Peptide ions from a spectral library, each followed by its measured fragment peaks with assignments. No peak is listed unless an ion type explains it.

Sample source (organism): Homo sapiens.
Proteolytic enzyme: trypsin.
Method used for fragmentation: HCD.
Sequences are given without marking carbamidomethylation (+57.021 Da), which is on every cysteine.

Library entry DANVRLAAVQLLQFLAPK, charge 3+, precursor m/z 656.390
(147.113 28.2) y1
(226.155 14.6) y2-H2O
(228.134 12.0) int. VQ
(233.164 5.6) int. FL-CO
(242.150 18.3) int. QL
(244.165 61.2) y2
(261.160 11.9) int. FL
(276.135 5.3) int. QF
(315.203 39.1) y3
(389.218 24.3) int. LQF
(406.226 15.8) b8++
(428.288 11.2) y4
(455.760 14.2) b9++
(502.304 21.9) int. LLQF
(519.785 15.0) b10++
(575.355 28.9) y5
(576.335 21.7) b11++
(669.368 4.9) b6
(703.414 46.0) y6
(740.403 26.0) b7
(783.447 15.9) a8
(811.442 100.0) b8
(816.498 53.1) y7
(882.517 17.5) a9
(910.504 98.7) b9
(929.581 33.4) y8
(1038.568 73.2) b10
(1057.640 13.0) y9
(1123.664 10.6) a11
(1151.644 26.2) b11
(1264.728 6.1) b12
ID confidence: 0.99

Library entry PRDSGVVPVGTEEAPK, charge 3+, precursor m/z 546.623
(102.055 5.9) imm(E)
(129.102 32.5) y1-H2O
(130.086 18.6) y1-NH3
(147.112 39.3) y1
(159.076 5.6) int. GT
(169.133 49.4) int. VP-CO
(197.128 19.3) int. VP
(244.165 28.7) y2
(254.148 6.3) int. PVG
(315.202 8.9) y3
(347.187 9.4) b7-H2O++
(404.717 8.8) b8++
(444.246 5.3) y4
(455.235 8.0) y9-H2O++
(464.241 68.7) y9++
(513.238 15.8) b5
(584.312 23.2) a6
(612.308 100.0) b6
(683.383 38.1) a7
(693.371 6.1) b7-H2O
(711.376 80.1) b7
(731.355 62.7) y7
(830.425 19.6) y8
(927.475 47.6) y9
ID confidence: 0.99

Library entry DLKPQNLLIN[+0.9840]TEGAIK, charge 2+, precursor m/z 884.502
(129.103 100.0) y1-H2O
(130.087 2.7) y1-NH3
(147.114 6.0) y1
(201.124 8.3) a2
(226.120 9.5) int. PQ
(229.119 2.8) b2
(242.188 2.9) y2-H2O
(260.198 6.6) y2
(339.204 3.8) b3-H2O
(340.163 10.0) int. PQN
(357.217 4.9) b3
(453.248 10.8) int. PQNL
(454.262 3.2) b4
(566.333 6.0) int. PQNLL
(582.336 2.2) b5
(679.346 2.3) b6-NH3
(696.367 2.4) b6
(697.895 3.3) y13-NH3++
(706.403 28.8) y13++
(761.945 3.3) y14-NH3++
(770.450 18.6) y14++
(770.952 20.7) y14++ isotope
(791.427 2.6) b7-H2O
(809.458 6.4) b7
(826.991 10.4) y15++
(827.495 11.8) y15++ isotope
(846.472 17.3) y8
(875.494 1.8) precursor-H2O++
(875.999 8.1) precursor-NH3++
(922.541 3.7) b8
(959.557 28.0) y9
(1072.643 8.4) y10
(1186.686 13.5) y11
(1314.748 4.7) y12
(1393.799 2.5) y13-H2O
(1394.780 7.2) y13-NH3
(1411.799 82.3) y13
(1508.844 2.5) b14
ID confidence: 0.99

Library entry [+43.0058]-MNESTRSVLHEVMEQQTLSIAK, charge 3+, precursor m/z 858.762
(218.150 29.6) y2
(267.109 10.5) int. HE
(331.234 9.8) y3
(418.265 28.5) y4
(531.347 11.7) y5
(599.785 36.0) b10++
(632.398 12.7) y6
(655.791 23.8) b11-NH3++
(664.306 100.0) b11++
(705.329 13.6) b12-NH3++
(713.840 61.5) b12++
(757.392 15.0) y13++
(757.888 17.0) y13++ isotope
(760.460 16.5) y7
(779.365 18.7) b13++
(843.882 18.7) b14++
(853.085 28.1) precursor-NH3+++
(888.518 26.6) y8
(907.914 13.8) b15++
(948.420 33.4) b8
(971.940 10.9) b16++
(972.442 16.4) b16++ isotope
(1013.450 11.5) b17-H2O++
(1017.557 49.6) y9
(1033.515 15.2) a9
(1061.505 99.6) b9
(1113.527 21.5) b19-H2O++
(1122.529 9.6) b19++
(1148.598 79.4) y10
(1198.555 13.6) b10
(1200.601 10.7) y21++
(1247.667 57.7) y11
(1376.714 40.1) y12
(1426.666 9.6) b12
(1513.765 10.2) y13
ID confidence: 0.99